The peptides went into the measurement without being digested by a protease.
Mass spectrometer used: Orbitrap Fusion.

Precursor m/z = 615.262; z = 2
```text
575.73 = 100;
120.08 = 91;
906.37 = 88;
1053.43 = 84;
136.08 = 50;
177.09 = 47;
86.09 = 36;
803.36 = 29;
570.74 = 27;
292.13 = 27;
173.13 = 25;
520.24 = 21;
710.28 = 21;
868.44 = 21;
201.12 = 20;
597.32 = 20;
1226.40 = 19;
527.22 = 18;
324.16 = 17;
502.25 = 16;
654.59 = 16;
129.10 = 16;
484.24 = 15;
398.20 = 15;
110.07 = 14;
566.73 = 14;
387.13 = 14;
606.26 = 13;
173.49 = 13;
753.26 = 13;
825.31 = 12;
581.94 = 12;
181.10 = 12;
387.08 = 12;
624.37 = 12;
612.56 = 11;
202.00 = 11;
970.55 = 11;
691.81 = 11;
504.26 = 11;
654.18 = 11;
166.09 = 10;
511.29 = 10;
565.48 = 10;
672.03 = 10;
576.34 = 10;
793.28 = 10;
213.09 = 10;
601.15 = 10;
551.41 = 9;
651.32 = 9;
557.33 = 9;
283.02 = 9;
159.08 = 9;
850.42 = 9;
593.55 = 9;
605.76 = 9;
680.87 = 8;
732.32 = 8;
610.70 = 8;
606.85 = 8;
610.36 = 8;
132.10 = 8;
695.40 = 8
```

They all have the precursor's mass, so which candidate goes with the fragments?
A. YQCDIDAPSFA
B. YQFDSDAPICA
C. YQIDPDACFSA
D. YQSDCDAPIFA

YQIDPDACFSA, labeled C.

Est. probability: 0.99
What each peak is:
- 120.08: imm F
- 906.37: b8
- 1053.43: b9
- 136.08: imm Y
- 177.09: y2
- 86.09: imm L/I
- 803.36: b7
- 292.13: b2
- 520.24: b4
- 710.28: y7
- 324.16: y3
- 387.13: PDAC internal
- 606.26: p-H2O 2+
- 825.31: y8
- 213.09: DP internal
- 159.08: y2-H2O
- 732.32: b6